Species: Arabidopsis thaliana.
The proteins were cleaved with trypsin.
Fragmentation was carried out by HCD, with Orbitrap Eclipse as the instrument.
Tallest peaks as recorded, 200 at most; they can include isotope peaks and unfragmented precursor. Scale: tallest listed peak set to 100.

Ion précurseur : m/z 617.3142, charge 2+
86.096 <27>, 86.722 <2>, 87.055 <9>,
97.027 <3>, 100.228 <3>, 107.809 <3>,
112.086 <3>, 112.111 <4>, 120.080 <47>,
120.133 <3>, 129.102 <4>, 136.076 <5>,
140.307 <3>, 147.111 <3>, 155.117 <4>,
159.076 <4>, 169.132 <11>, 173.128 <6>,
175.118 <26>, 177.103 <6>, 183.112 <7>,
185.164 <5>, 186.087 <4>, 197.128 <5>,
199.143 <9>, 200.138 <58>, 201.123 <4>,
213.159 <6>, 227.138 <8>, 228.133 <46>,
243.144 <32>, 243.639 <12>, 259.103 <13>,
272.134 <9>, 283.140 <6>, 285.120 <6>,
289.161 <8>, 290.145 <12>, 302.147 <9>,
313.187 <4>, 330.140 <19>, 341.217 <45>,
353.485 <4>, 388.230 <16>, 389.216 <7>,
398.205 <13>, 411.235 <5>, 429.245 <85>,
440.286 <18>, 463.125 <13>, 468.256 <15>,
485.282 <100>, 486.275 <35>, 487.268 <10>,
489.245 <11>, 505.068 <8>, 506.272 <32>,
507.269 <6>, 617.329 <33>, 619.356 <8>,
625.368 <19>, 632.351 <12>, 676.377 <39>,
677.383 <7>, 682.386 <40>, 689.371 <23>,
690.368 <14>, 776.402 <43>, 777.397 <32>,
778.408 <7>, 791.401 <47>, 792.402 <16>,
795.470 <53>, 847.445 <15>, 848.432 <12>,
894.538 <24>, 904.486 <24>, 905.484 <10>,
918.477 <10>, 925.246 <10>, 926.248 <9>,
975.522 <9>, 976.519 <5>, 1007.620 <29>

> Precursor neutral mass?
Taking the proton mass 1.00728 off the m/z and then multiplying by 2 gives 1232.614 Da.

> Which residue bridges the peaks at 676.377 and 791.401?
Observed difference: 115.024. Matching residue: aspartate (D). Residue mass: 115.027.

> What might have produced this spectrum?
1. GSNALDGLPSFR (99%)

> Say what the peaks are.
y1 (175.118), y4 (506.272), y5 (619.356), y6 (676.377), y7 (791.401), y8 (904.486), y9 (975.522), b3 (259.103), b4 (330.140), y4-NH3 (489.245), a4 (302.147), imm. L/I (86.096), imm. N (87.055), imm. R-NH3 (112.086), imm. F (120.080), y6 iso1 (677.383), y7 iso1 (792.402), y8 iso1 (905.484), y9 iso1 (976.519)
Probably mixed in: NILVIGPVPGQK, charge 2, m/z 617.88; its peaks: y1 (147.111), b2 (228.133), b3 (341.217), y4 (429.245), b4 (440.286), y6 (625.368), y7 (682.386), y8 (795.470), y9 (894.538), y10 (1007.620)